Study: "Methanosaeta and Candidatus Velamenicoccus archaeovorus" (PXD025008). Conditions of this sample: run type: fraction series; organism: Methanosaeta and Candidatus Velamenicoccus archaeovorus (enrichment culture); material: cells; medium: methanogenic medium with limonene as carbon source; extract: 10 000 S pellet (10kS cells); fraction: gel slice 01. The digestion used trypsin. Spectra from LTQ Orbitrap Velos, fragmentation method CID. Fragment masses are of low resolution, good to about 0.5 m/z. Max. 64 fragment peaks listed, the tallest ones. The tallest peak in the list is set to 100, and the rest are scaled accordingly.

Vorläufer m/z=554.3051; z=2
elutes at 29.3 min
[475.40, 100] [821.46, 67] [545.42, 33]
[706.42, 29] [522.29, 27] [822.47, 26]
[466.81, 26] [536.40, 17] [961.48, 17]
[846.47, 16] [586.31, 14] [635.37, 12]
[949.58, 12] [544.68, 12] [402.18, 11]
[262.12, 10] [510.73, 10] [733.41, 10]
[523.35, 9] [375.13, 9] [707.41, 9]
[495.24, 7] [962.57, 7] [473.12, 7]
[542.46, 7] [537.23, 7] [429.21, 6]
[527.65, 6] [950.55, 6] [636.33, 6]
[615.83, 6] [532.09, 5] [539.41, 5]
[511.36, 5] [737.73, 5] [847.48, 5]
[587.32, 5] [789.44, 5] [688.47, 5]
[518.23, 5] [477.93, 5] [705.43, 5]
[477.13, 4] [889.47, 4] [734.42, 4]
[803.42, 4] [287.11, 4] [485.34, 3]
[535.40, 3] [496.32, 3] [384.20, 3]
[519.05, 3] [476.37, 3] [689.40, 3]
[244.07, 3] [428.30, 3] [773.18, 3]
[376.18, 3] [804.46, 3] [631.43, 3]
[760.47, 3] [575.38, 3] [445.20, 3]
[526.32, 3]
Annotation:
y8++ 475.40
y7 821.46
precursor-H2O++ 545.42
y6 706.42
y4 522.29
y7 isotope 822.47
b9 961.48
b8 846.47
b6 586.31
y5 635.37
y8 949.58
b4 402.18
y2 262.12
y9++ 510.73
b7 733.41
y4 isotope 523.35
y3 375.13
y6 isotope 707.41
b9 isotope 962.57
y8 isotope 950.55
y5 isotope 636.33
b8 isotope 847.48
b6 isotope 587.32
y6-H2O 688.47
a7 705.43
b7 isotope 734.42
y7-H2O 803.42
b3 287.11
b4-H2O 384.20
y3 isotope 376.18
a5 445.20
Peptide: SAKDAIFIDK (confidence 99%)
PTMs: none | Chemical formula: C50H82N12O16 | Intensity explained: 72% | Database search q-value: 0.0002 | Residues whose order the peaks leave open: none